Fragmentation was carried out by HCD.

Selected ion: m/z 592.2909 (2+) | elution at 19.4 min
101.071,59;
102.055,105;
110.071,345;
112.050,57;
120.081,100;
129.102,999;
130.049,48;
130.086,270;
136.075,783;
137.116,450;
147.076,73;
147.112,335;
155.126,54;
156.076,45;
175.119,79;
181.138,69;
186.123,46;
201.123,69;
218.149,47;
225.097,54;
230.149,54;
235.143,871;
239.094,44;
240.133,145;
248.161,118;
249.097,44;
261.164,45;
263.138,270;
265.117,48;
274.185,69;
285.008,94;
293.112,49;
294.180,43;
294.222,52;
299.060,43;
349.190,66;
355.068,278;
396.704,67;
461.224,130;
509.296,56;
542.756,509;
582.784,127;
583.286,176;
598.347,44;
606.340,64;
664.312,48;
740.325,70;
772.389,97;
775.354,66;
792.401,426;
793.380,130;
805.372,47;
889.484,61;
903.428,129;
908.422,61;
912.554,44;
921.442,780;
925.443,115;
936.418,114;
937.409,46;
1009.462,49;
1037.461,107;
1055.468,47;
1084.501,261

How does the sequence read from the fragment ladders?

The precursor sits at m/z 592.2909 with charge 2+, so the neutral mass is 1182.567 Da.

From the C-terminus, the y series, with water plus one proton (19.018) as its origin:
y1 147.112: +128.094 = K
y2 248.161: +101.049 = T
y ion 606.340: +358.179 = a gap, not read here
y ion 792.401: +186.061 = a mass that would fit W, or A + D, or E + G
y ion 921.442: +129.041 = E
y ion 1084.501: +163.059 = Y
Remainder from the last y ion to MH+: 99.07 = V

b ladder as read from the N-terminus, with a proton (1.007) as the base:
b2 263.138: +262.131 = a mass that would fit V + Y
b ion 805.372: +542.234 = a gap, not read here
b ion 936.418: +131.046 = M
b ion 1037.461: +101.043 = T
Step from the final b ion to the whole peptide (MH+ - H2O): 128.10 = K

b 805.372 plus y 606.340 differs from the neutral mass plus two protons by 227.13 = a mass that would fit A + R, or L/I + N, or Q + V

Together the steps give VYE{186.061}{227.13}MTK, with each open stretch written as its mass.

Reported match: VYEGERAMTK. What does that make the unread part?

GE accounts for the 186.061 gap (calc. 186.064).
RA accounts for the 227.13 gap (calc. 227.138).
Its calculated mass is 1182.570 Da, and the precursor gives 1182.567.

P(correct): 99%
Peaks accounted for: y1+ = 147.11, y2+ = 248.16, y5+ = 606.34, y7+ = 792.40, y7++ = 396.70, y8+ = 921.44, y8++ = 461.22, y9+ = 1084.50, y9++ = 542.76, b2+ = 263.14, b7+ = 805.37, b8+ = 936.42, b9+ = 1037.46, y1-H2O+ = 129.10, y1-NH3+ = 130.09, y2-H2O+ = 230.15, y8-H2O+ = 903.43, a2+ = 235.14, a8+ = 908.42, prec-H2O++ = 583.29, internal YE-CO = 265.12, internal YE = 293.11, imm. E = 102.06, imm. Y = 136.08